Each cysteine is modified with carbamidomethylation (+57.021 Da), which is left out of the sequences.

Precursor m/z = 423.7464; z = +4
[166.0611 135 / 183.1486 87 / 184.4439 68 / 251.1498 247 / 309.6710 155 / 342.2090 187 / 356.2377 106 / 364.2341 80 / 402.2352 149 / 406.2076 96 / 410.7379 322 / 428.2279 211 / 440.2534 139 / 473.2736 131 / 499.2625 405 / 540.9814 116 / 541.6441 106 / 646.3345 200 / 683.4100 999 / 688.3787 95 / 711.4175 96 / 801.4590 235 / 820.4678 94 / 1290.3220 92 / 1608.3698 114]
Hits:
* AGRVDFILHPLATGPK (0.90)
Theoretical neutral mass: 1690.9519 Da | Share of listed intensity explained: 70% | Bonds covered: 7 of 15 | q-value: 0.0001 | Protein: Carboxypeptidase Z (Cpz, Q8R4V4) | Order taken from the database: G2-D5, P10-L11, T13-K16
Marked peaks: {"251.1498": "int. LH", "342.2090": "y7^2+", "364.2341": "int. ILH", "402.2352": "y4", "410.7379": "y8^2+", "428.2279": "int. GRVD", "440.2534": "int. PLATG", "473.2736": "y5", "499.2625": "b5", "540.9814": "y15^3+", "646.3345": "b6", "683.4100": "y7", "820.4678": "y8"}

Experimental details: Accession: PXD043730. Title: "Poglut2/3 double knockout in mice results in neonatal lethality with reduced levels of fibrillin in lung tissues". This one is from Mus musculus. Proteins were proteolysed with trypsin. Instrument = Q Exactive; fragmentation = HCD.